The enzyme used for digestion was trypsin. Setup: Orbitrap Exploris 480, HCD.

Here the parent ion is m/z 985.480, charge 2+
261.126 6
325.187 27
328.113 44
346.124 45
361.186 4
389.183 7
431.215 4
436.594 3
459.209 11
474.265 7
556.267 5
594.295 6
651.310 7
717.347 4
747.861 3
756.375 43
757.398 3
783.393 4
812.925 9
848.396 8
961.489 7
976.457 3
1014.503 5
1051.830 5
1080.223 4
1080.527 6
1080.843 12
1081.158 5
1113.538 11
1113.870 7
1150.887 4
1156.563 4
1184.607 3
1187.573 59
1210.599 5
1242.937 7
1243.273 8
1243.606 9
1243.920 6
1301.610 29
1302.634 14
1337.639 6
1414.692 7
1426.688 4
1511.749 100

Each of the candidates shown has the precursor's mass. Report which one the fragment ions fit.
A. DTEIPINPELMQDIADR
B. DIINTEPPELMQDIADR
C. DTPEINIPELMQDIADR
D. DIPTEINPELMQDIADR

Answer: A (DTEIPINPELMQDIADR).

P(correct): 0.99
What each peak is:
m/z 325.187: int(PIN)
m/z 328.113: b3-H2O
m/z 346.124: b3
m/z 361.186: y3
m/z 431.215: a4
m/z 459.209: b4
m/z 474.265: y4
m/z 556.267: b5
m/z 594.295: y10++
m/z 651.310: y11++
m/z 717.347: y6
m/z 747.861: y13-NH3++
m/z 756.375: y13++
m/z 783.393: b7
m/z 812.925: y14++
m/z 848.396: y7
m/z 961.489: y8
m/z 976.457: precursor-H2O++
m/z 1187.573: y10
m/z 1301.610: y11
m/z 1414.692: y12
m/z 1511.749: y13